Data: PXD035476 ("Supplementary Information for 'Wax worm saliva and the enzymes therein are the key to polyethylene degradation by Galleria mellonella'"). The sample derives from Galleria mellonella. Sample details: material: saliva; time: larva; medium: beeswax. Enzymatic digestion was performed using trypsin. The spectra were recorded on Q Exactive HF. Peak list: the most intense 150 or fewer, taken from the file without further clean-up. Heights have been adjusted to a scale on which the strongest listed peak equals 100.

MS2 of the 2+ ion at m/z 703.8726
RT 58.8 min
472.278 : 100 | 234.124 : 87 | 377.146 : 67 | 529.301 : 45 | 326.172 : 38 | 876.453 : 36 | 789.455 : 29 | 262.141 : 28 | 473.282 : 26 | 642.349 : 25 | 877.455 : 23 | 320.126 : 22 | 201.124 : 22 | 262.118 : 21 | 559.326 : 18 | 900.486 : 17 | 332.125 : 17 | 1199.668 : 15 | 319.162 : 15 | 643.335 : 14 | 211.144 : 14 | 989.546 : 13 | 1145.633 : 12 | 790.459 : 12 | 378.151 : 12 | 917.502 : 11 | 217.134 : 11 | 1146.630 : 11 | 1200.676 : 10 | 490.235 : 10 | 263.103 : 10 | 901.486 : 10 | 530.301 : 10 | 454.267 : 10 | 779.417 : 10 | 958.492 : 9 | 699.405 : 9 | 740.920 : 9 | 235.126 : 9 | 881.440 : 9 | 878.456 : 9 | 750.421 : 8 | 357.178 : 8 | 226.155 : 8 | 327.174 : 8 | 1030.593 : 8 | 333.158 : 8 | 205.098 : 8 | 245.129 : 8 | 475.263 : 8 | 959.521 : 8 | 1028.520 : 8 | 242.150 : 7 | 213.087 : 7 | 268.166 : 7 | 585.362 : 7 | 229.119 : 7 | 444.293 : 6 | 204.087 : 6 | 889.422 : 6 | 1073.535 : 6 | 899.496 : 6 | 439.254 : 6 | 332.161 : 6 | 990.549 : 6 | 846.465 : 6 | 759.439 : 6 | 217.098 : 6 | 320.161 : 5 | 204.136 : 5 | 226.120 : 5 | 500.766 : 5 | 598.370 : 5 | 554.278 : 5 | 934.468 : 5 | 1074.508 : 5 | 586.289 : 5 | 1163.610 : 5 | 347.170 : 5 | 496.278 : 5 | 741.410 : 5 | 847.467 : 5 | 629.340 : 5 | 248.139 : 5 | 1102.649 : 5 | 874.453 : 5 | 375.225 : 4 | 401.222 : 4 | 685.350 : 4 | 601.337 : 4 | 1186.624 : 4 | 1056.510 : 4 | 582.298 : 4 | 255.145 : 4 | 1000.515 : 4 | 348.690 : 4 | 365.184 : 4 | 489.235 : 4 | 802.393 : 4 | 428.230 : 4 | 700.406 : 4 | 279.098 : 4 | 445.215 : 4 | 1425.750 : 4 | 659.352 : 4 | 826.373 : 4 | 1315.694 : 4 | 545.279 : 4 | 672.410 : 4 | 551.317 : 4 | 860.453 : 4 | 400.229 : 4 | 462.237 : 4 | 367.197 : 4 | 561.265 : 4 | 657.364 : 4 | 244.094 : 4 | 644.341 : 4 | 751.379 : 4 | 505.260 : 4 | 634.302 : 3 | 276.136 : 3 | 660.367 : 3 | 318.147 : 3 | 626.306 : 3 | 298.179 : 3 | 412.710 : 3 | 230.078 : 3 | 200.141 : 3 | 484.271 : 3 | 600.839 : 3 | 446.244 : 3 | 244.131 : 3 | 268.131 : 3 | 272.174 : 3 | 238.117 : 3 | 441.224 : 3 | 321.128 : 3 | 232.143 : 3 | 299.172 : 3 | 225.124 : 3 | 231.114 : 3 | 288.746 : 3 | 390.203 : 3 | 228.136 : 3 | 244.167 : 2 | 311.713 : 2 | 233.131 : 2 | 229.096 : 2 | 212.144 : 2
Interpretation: [Carbamidomethyl]-GFDIQFGLPIDK
How sure: 75%
Marked peaks: y4+ 472.278; a2+ 234.124; b3+ 377.146; internal-PID 326.172; y7+ 789.455; y2+ 262.141; y4+ isotope 473.282; b2+ 262.118; y8-NH3+ 900.486; y10+ 1145.633; y7+ isotope 790.459; b3+ isotope 378.151; y8+ 917.502; y10+ isotope 1146.630; b4+ 490.235; y8-NH3+ isotope 901.486; y4-H2O+ 454.267; a2+ isotope 235.126; internal-DIQ 357.178; internal-PID isotope 327.174; y9+ 1030.593; internal-QFG 333.158; internal-GLP 268.166; y5+ 585.362; y8-H2O+ 899.496; internal-LPID 439.254; y3+ 375.225; a4+ 462.237; internal-IQFG 446.244; y2-H2O+ 244.131